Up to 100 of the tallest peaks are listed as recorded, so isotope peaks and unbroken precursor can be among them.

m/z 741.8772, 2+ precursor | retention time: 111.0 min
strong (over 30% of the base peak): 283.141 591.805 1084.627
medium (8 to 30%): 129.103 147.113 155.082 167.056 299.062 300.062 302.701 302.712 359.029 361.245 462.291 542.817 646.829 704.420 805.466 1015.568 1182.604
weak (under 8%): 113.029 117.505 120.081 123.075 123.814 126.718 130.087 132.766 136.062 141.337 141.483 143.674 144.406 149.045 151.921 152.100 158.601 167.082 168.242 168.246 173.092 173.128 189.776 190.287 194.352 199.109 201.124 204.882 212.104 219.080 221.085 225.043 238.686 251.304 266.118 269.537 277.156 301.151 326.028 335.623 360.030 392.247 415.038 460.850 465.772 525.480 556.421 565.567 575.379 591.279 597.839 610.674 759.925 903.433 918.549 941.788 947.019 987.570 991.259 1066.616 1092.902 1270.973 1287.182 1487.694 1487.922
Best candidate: ATQPS[+79.9663]LTELTTLK (99%)
PTMs: phosphorylation on S5 | Calculated mass: 1481.7378 Da | Bond coverage: 9 of 12 | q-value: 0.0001
Peaks accounted for: y1-18 at 129.103, y1-17 at 130.087, y1 at 147.113, b2-18 at 155.082, b2 at 173.092, b3-18 at 283.141, b3 at 301.151, y3 at 361.245, y4 at 462.291, y10-98^2+ at 542.817, y5 at 575.379, y10^2+ at 591.805, y11-18^2+ at 646.829, y6 at 704.420, y7 at 805.466, y8 at 918.549, y9-98 at 987.570, y10-98 at 1084.627, y10 at 1182.604

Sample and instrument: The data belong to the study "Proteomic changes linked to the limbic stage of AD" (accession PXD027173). Organism: Homo sapiens. Experimental condition: material: brain tissue, hippocampal formation; clinical group: Alzheimer's disease (Braak stage III-IV); extract: Fe(III)-IMAC phosphopeptide enrichment. Protease for the digest: trypsin. Note that the data were acquired on Q Exactive HF with HCD fragmentation.